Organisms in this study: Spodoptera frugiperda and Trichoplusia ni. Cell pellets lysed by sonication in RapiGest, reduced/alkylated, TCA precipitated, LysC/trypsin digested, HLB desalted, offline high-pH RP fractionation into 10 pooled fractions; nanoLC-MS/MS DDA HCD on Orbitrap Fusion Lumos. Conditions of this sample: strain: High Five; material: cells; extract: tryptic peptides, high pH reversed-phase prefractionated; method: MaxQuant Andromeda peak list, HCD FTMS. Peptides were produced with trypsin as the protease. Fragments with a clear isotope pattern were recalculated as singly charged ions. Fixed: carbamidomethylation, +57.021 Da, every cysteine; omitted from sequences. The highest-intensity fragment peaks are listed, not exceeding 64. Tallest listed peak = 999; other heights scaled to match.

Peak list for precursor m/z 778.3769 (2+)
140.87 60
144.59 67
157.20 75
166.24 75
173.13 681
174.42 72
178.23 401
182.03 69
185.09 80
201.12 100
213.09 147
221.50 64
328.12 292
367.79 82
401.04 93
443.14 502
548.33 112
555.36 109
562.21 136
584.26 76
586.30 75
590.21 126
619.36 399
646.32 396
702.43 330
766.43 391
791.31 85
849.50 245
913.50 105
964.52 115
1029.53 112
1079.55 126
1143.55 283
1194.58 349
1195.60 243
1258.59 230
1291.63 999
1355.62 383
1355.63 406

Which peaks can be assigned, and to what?
a2 = 173.13 | b2 = 201.12 | internal-PDD = 328.12 | internal-PDDD = 443.14 | y4 = 548.33 | y5-CH4SO = 555.36 | internal-PDDDF = 590.21 | y5 = 619.36 | y6-CH4SO = 702.43 | y6 = 766.43 | y7-CH4SO = 849.50 | y7 = 913.50 | y8-CH4SO = 964.52 | y9-CH4SO = 1079.55 | y9 = 1143.55 | y10-CH4SO = 1194.58 | y10 = 1258.59 | y11-CH4SO = 1291.63 | y11 = 1355.63

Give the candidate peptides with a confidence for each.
{"TVPDDDFFALLM(ox)R": "99%"}

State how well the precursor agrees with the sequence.
The computed m/z is 778.3767; the error is therefore +0.3 ppm.